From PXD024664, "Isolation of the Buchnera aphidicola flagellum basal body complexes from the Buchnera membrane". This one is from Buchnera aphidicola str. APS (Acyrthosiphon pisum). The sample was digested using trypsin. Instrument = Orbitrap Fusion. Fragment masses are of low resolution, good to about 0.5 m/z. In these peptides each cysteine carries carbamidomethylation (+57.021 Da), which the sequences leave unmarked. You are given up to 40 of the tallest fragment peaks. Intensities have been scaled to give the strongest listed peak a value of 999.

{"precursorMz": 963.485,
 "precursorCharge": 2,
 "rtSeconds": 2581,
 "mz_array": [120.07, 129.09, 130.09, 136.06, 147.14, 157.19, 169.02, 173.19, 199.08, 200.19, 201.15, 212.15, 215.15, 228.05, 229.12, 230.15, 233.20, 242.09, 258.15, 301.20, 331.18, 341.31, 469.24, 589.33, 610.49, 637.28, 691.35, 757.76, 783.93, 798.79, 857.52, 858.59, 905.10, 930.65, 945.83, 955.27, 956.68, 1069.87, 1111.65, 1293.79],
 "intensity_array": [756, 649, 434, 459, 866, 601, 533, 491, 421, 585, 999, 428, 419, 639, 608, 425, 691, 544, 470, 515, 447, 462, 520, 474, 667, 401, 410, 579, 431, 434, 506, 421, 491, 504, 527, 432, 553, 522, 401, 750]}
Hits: {"SGINNFGENYLQESLIK": "high"}
Modifications: none
Share of listed intensity explained: 23%
Cleavages seen: 4 of 16
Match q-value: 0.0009
Source protein: Pyridoxal phosphate homeostasis protein (BU549, P57614)
Protein positions: 24-40
Neutral mass: 1924.955 Da
Ions assigned: 147.14 [y_1], 120.07 [imm. F], 1293.79 [y_11], 129.09 [y_1-H2O], 469.24 [b_5-NH3], 589.33 [y_5], 258.15 [b_3], 136.06 [imm. Y]